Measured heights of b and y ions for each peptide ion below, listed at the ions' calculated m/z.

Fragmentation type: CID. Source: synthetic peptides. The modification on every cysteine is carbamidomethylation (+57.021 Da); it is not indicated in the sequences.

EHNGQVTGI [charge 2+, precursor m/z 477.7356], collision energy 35
BEGIN PEAKS
(412.19,999) b(8)++
(665.30,960) b(6)+
(766.35,773) b(7)+
(290.17,771) y(3)+
(189.12,516) y(2)+
(389.24,340) y(4)+
(823.37,305) b(8)+
(566.23,215) b(5)+
(267.11,180) b(2)+
(688.36,121) y(7)+
(381.15,102) b(3)+
(438.17,93) b(4)+
(383.68,78) b(7)++
(574.32,22) y(6)+
(333.15,19) b(6)++
(825.42,18) y(8)+
(517.30,10) y(5)+
(219.59,2) b(4)++
END PEAKS

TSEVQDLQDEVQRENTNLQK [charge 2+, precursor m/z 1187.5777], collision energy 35
BEGIN PEAKS
(1358.70,999) y(11)+
(857.94,555) y(14)++
(1029.02,367) y(17)++
(1473.73,347) y(12)+
(1002.53,300) y(8)+
(1229.66,261) y(10)+
(1657.77,257) b(14)+
(1714.87,250) y(14)+
(1130.59,246) y(9)+
(1771.81,207) b(15)+
(1528.72,199) b(13)+
(1050.50,194) b(18)++
(915.45,190) y(15)++
(1601.79,188) y(13)+
(717.39,182) y(6)+
(603.35,158) y(5)+
(1016.45,138) b(9)+
(660.28,132) b(6)+
(1872.86,127) b(16)+
(979.48,116) y(16)++
(1829.90,114) y(15)+
(1114.52,112) b(19)++
(773.37,110) b(7)+
(846.43,109) y(7)+
(1145.50,103) b(10)+
(1986.90,99) b(17)+
(901.43,90) b(8)+
(1137.05,87) y(19)++
(1093.54,83) y(18)++
(502.30,74) y(4)+
(737.37,64) y(12)++
(1244.56,58) b(11)+
(545.26,48) b(5)+
(829.39,48) b(14)++
(1372.62,47) b(12)+
(388.26,44) y(3)+
(417.20,42) b(4)+
(936.93,37) b(16)++
(993.95,32) b(17)++
(801.40,30) y(13)++
(615.33,29) y(10)++
(1957.96,24) y(16)+
(886.41,22) b(15)++
(679.85,17) y(11)++
(764.87,12) b(13)++
END PEAKS

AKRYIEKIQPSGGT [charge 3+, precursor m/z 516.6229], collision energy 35
BEGIN PEAKS
(714.90,999) b(13)++
(565.84,554) b(9)++
(686.39,442) b(12)++
(657.88,367) b(11)++
(418.19,225) y(5)+
(501.81,106) b(8)++
(445.27,61) b(7)++
(659.34,61) y(7)+
(356.24,54) b(3)+
(614.36,39) b(10)++
(761.43,32) b(6)+
(674.86,17) y(12)++
(381.22,16) b(6)++
(546.25,14) y(6)+
(316.70,13) b(5)++
(632.39,11) b(5)+
(177.09,10) y(2)+
(916.47,9) y(9)+
(321.14,9) y(4)+
(787.43,9) y(8)+
(458.74,6) y(9)++
(889.53,5) b(7)+
(234.11,3) y(3)+
(200.14,3) b(2)+
(1002.61,2) b(8)+
(738.91,2) y(13)++
(1130.67,2) b(9)+
(596.81,2) y(11)++
(260.16,1) b(4)++
(519.30,1) b(4)+
(178.62,1) b(3)++
END PEAKS

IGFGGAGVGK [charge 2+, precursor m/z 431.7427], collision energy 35
BEGIN PEAKS
(346.69,999) y(8)++
(692.37,859) y(8)+
(545.30,813) y(7)+
(749.39,785) y(9)+
(171.11,290) b(2)+
(488.28,260) y(6)+
(273.16,172) y(7)++
(318.18,153) b(3)+
(204.13,133) y(2)+
(375.20,114) y(9)++
(375.20,114) b(4)+
(360.22,106) y(4)+
(659.35,96) b(8)+
(716.37,53) b(9)+
(147.11,51) y(1)+
(503.26,46) b(6)+
(303.20,37) y(3)+
(560.28,27) b(7)+
(432.22,5) b(5)+
(216.13,3) y(5)++
END PEAKS

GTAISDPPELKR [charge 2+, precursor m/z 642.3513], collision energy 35
BEGIN PEAKS
(739.36,999) b(8)+
(739.45,999) y(6)+
(545.26,225) b(6)+
(545.34,225) y(4)+
(941.51,124) y(8)+
(370.23,55) y(6)++
(854.47,54) y(7)+
(343.20,50) b(4)+
(563.32,32) y(10)++
(416.30,30) y(3)+
(471.26,18) y(8)++
(230.11,17) b(3)+
(868.40,15) b(9)+
(430.23,14) b(5)+
(613.84,13) y(11)++
(1109.58,10) b(11)+
(1054.59,9) y(9)+
(981.49,8) b(10)+
(303.21,5) y(2)+
(1125.63,2) y(10)+
(427.74,2) y(7)++
(555.30,1) b(11)++
(642.31,1) b(7)+
(642.39,1) y(5)+
END PEAKS

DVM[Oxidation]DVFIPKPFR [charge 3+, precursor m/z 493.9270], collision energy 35
BEGIN PEAKS
(633.34,999) y(10)++
(559.82,196) y(9)++
(215.10,57) b(2)+
(452.77,34) y(7)++
(379.24,33) y(6)++
(362.14,32) b(3)+
(502.31,27) y(8)++
(322.70,24) y(5)++
(644.39,22) y(5)+
(419.24,16) y(3)+
(477.16,8) b(4)+
(723.30,6) b(6)+
(576.23,6) b(5)+
(757.47,3) y(6)+
(836.39,3) b(7)+
(904.54,3) y(7)+
(175.12,2) y(1)+
(274.17,1) y(4)++
(531.27,1) b(9)++
(579.80,1) b(10)++
(547.34,1) y(4)+
(653.33,1) b(11)++
(210.12,1) y(3)++
(682.87,1) y(11)++
(1003.61,1) y(8)+
END PEAKS